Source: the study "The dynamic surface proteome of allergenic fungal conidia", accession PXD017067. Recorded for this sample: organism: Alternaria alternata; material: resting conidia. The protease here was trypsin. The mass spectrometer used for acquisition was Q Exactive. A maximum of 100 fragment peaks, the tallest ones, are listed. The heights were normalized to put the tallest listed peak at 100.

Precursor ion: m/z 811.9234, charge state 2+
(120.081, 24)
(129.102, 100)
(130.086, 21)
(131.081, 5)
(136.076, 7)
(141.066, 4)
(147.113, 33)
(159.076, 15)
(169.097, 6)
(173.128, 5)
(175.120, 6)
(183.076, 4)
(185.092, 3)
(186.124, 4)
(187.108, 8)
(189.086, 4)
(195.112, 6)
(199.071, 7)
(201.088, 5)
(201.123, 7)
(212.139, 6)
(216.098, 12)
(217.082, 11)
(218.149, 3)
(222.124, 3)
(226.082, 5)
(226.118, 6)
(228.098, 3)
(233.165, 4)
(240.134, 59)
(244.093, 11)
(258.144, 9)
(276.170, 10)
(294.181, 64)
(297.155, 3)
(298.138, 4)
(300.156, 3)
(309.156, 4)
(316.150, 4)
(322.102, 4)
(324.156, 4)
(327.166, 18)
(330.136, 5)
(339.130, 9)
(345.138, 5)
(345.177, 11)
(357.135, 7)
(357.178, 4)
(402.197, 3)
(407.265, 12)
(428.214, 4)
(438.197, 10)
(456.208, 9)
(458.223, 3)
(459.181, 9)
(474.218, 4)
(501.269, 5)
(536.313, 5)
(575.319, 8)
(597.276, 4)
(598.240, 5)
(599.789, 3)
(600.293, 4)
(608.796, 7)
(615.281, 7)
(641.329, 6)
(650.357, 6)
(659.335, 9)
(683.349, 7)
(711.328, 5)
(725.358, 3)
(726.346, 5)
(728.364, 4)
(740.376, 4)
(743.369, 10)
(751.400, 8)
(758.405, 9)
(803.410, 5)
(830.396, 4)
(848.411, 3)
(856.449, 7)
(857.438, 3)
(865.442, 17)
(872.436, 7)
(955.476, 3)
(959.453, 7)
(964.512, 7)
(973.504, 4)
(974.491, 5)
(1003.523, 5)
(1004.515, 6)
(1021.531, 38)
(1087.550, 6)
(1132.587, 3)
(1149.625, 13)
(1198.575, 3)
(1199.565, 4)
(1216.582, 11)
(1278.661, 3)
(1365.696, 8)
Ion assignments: 147.113: y1 +K, 294.181: y2 +F, 407.265: y3 +I, 536.313: y4 +E, 650.357: y5 +N, 751.400: y6 +T, 865.442: y7 +N, 964.512: y8 +V, 1021.531: y9 +G, 1149.625: y10 +K, 575.319: y10 2+, 1278.661: y11 +E, 1365.696: y12 +S, 683.349: y12 2+, 159.076: b2 +GT, 258.144: b3 +V, 345.177: b4 +S, 474.218: b5 +E, 659.335: b7 +KG, 758.405: b8 +V, 872.436: b9 +N, 973.504: b10 +T, 1087.550: b11 +N, 1216.582: b12 +E, 608.796: b12 2+, 129.102: y1-H2O, 130.086: y1-NH3, 276.170: y2-H2O, 848.411: y7-NH3, 1003.523: y9-H2O, 1004.515: y9-NH3, 1132.587: y10-NH3, 141.066: b2-H2O, 240.134: b3-H2O, 327.166: b4-H2O, 456.208: b5-H2O, 641.329: b7-H2O, 428.214: b9-NH3 2+, 955.476: b10-H2O, 1198.575: b12-H2O, 1199.565: b12-NH3, 599.789: b12-H2O 2+, 131.081: a2, 803.410: precursor-NH3 2+, 169.097: internal VS-H2O, 173.128: internal TV-CO, 186.124: internal KG, 187.108: internal VS, 189.086: internal SE-CO, 199.071: internal SE-H2O, 201.123: internal TV, 216.098: internal NT, 217.082: internal SE, 226.082: internal NE-H2O, 244.093: internal NE, 298.138: internal VSE-H2O, 316.150: internal VSE, 345.138: internal TNE, 357.178: internal NEI, 402.197: internal SEKG, 458.223: internal TNEI, 459.181: internal NTNE, 120.081: immonium F, 600.293: b12-H2O 2+ 13C
Plausible peptides:
* GTVSEKGVNTNEIFK (confidence 99%)
Modified residues: none
Measured neutral mass: 1621.832 Da
Order not shown by the fragments: G1-T2